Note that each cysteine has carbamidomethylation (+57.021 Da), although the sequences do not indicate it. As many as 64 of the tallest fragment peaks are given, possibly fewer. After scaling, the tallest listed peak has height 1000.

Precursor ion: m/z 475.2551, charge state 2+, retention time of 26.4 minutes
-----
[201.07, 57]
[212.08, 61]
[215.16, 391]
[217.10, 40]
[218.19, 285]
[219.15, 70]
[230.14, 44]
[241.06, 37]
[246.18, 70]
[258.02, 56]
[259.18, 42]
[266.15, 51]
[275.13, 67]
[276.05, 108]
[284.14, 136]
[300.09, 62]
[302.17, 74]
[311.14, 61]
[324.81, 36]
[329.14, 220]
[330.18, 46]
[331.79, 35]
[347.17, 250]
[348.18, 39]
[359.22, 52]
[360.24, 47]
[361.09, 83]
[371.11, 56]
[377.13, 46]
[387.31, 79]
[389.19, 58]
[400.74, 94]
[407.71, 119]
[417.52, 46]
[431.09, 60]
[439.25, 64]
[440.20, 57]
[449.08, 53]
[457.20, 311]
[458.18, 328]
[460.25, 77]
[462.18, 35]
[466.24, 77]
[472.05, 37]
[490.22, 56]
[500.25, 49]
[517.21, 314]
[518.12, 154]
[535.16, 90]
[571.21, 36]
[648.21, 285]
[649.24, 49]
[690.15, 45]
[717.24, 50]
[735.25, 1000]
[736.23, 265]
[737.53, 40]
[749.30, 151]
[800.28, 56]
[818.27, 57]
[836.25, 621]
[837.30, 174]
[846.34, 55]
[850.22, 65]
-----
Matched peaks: 218.19 = y2 +AK, 347.17 = y3 +E, 460.25 = y4 +I, 517.21 = y5 +G, 648.21 = y6 +M, 735.25 = y7 +S, 836.25 = y8 +T, 215.16 = b2 +IT, 302.17 = b3 +S, 490.22 = b5 +MG, 201.07 = y2-NH3, 329.14 = y3-H2O, 500.25 = y5-NH3, 717.24 = y7-H2O, 284.14 = b3-H2O, 649.24 = y6 isotope, 736.23 = y7 isotope, 837.30 = y8 isotope
Best match: ITSMGIEAK
Probability correct: 0.99
Monoisotopic mass: 948.4950 Da; Precursor mass error: +0.7 ppm; Share of listed intensity explained: 56%; Bonds covered: 7 of 8; Protein's organism: Bacillus subtilis; Observed mass: 948.496 Da; Residues the ladder does not order: A8-K9

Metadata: Material from Bacillus subtilis subsp. subtilis NCIB 3610 = ATCC 6051 = DSM 10 was analysed. Proteolysis: trypsin. Fragmentation technique: HCD. Fragment m/z values are accurate only to about 0.5.